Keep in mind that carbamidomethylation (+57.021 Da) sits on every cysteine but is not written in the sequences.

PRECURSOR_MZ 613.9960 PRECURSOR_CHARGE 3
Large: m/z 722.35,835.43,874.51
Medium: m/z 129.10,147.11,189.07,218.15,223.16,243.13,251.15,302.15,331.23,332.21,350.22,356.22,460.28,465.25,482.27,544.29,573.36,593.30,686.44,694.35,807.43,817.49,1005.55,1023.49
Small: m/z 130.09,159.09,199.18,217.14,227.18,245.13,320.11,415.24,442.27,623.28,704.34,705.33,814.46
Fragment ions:
147.11  y1
218.15  y2
331.23  y3
460.28  y4
573.36  y5
686.44  y6
817.49  y7
874.51  y8
1005.55  y9
251.15  b2
350.22  b3
465.25  b4
593.30  b5
722.35  b6
835.43  b7
1023.49  b9
129.10  y1-H2O
130.09  y1-NH3
442.27  y4-H2O
332.21  b3-H2O
704.34  b6-H2O
223.16  a2
694.35  a6
807.43  a7
189.07  internal-MG
199.18  internal-LI-CO
217.14  internal-LM-CO
227.18  internal-LI
243.13  internal-EL
245.13  internal-LM
302.15  internal-LMG
320.11  internal-MGM
356.22  internal-LIE
415.24  internal-GMLI
Proposed peptide: HLVDQELMGMLIELAK (99%)
Formula: C81H138N20O24S2
Share of listed intensity explained: 93%
Bond coverage: 14 of 15
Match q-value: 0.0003
From protein: Glucose-6-phosphate isomerase (M513_06373, A0A085M671)
Position in protein: 209-224
Measured neutral mass: 1838.966 Da
Order not shown by the fragments: H1-L2

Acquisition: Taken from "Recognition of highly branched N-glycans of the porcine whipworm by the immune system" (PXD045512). The biological material was derived from Trichuris suis. The study characterises N-glycans of the porcine whipworm Trichuris suis and tests their recognition by lectins, C-reactive protein and infected pig sera using a natural glycan microarray. The deposited LC-MS/MS run is a proteomic identification of a selected SDS-PAGE gel band from worm material. Protease: trypsin. Acquired on Q Exactive.